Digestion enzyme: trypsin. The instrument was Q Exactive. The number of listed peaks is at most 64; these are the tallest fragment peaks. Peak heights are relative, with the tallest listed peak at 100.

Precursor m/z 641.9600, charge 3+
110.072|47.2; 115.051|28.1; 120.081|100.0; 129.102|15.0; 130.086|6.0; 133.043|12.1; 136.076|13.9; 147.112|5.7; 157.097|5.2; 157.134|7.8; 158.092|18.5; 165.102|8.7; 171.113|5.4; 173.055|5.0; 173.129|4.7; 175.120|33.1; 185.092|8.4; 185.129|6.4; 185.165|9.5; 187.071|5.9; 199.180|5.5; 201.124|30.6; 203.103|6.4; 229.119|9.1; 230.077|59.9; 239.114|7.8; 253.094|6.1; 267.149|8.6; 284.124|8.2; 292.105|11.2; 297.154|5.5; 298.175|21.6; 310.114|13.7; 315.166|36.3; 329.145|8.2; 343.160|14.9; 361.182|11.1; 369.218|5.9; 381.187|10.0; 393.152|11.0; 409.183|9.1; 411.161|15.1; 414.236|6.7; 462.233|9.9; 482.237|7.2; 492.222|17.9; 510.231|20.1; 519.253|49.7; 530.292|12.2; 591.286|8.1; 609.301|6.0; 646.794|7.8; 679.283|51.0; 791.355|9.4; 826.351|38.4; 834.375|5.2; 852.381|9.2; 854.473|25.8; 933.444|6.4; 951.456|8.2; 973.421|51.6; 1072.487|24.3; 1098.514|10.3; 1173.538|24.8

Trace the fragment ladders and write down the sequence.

The precursor is at m/z 641.9600, its charge is 3+, and its neutral mass is 1922.858 Da.

y-ion series, C-terminus onward, starting at 19.018 (water plus a proton):
y1 175.120: +156.102 = R
y? 361.182: +186.062 = a gap, perhaps W, or A + D, or E + G
y? 462.233: +101.051 = T
y? 519.253: +57.020 = G
y? 679.283: +160.030 = C(+57.02)
y? 826.351: +147.068 = F
y? 973.421: +147.070 = F
y? 1072.487: +99.066 = V
y? 1173.538: +101.051 = T
Between the last y ion and the whole peptide (MH+): 750.33 = a stretch that the mass alone does not identify

b-ion ladder, read starting at the N-terminus, from a single proton (1.007):
b? 115.051: +114.044 = perhaps N, or G + G
b? 230.077: +115.026 = D
b? 343.160: +113.083 = L/I
b? 852.381: +509.221 = a stretch that the mass alone does not identify
b? 951.456: +99.075 = V
b? 1098.514: +147.058 = F

From b 343.160, y 1173.538 and the neutral mass: 408.17 = a stretch that the mass alone does not identify

The steps fix [114.044 Da]DL[408.17 Da]TVFFC[Carbamidomethyl]GT[186.062 Da]R, where a mass stands for residues that they leave open. Read L as L or I.

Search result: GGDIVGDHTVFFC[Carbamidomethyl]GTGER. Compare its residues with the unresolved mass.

114.044 = GG (calculated 114.043)
408.17 = VGDH (calculated 408.176)
186.062 = GE (calculated 186.064)
The peptide's calculated mass is 1922.858 Da.

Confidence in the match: secure, 99%
Fragment annotation: H immonium (110.07), b2 (115.05), F immonium (120.08), VG-CO internal (129.10), C(cam) immonium (133.04), VG internal (157.10), y1-NH3 (158.09), GD internal (173.06), TV-CO internal (173.13), y1 (175.12), GE internal (187.07), TV internal (201.12), DI internal (229.12), b3 (230.08), HT internal (239.11), DH internal (253.09), GDH internal (310.11), a4 (315.17), b4 (343.16), y3 (361.18), VGDH internal (409.18), GDHT internal (411.16), y4 (462.23), y5 (519.25), y11-H2O^2 (646.79), y6 (679.28), y14^2 (791.36), y7 (826.35), b9-H2O (834.38), b9 (852.38), b10-H2O (933.44), b10 (951.46), y8 (973.42), y9 (1072.49), b11 (1098.51), y10 (1173.54)